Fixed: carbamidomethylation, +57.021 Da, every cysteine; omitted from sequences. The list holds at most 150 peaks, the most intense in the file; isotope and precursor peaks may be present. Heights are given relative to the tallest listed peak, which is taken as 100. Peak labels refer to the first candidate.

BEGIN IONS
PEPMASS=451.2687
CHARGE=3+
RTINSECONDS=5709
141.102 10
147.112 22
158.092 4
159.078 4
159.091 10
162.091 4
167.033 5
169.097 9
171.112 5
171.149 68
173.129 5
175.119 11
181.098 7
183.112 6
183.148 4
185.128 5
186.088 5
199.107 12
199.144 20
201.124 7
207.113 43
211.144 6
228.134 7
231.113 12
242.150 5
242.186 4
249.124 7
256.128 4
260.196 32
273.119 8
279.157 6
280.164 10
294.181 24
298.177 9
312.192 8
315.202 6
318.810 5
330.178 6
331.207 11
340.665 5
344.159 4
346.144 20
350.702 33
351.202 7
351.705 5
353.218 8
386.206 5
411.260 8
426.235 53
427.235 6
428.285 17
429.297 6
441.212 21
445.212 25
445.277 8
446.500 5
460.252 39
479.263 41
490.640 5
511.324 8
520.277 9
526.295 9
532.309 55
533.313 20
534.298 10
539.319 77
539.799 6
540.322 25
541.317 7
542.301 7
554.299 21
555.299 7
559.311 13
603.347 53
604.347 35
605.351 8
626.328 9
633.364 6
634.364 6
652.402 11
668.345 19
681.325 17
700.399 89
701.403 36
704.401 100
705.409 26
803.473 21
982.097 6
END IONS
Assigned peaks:
- 700.399: y7
- 539.319: b5
- 532.309: y5
- 603.347: y6
- 426.235: internal PTVQ
- 701.403: y7 isotope
- 604.347: y6 isotope
- 350.702: y7++
- 260.196: y2
- 540.322: b5 isotope
- 294.181: b3-H2O
- 147.112: y1
- 441.212: internal PASGQ
- 803.473: b8-NH3
- 533.313: y5 isotope
- 652.402: b6
- 280.164: internal PTV-H2O
- 298.177: internal PTV
- 445.277: y4
- 312.192: b3
- 511.324: a5
- 411.260: b4
- 605.351: y6 2nd isotope
- 273.119: internal SGQ
- 351.202: y7++ isotope
- 211.144: b2
- 427.235: internal PTVQ isotope
- 351.705: y7++ 2nd isotope
- 386.206: internal SGQL
- 344.159: internal ASGQ
- 242.186: y2-H2O
- 256.128: internal PAS
- 183.148: a2
Best hit: IPTVQIPASGQLK
Match confidence: 99%
Modifications: none | Elemental formula: C61H106N16O18 | Monoisotopic mass: 1350.7871 Da | Explained intensity: 49% | Taxon: Bdellovibrio bacteriovorus

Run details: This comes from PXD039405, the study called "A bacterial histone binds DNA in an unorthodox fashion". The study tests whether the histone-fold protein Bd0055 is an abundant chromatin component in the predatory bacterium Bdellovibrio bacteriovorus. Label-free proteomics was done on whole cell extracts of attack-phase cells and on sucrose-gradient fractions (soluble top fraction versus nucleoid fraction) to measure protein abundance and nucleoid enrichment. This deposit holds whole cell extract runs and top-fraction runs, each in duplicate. Conditions of this sample: organism: Bdellovibrio bacteriovorus; material: cells; extract: whole cell extract; method: Q Exactive, HCD, 120 min gradient. Proteins were proteolysed with trypsin. Fragmented by HCD.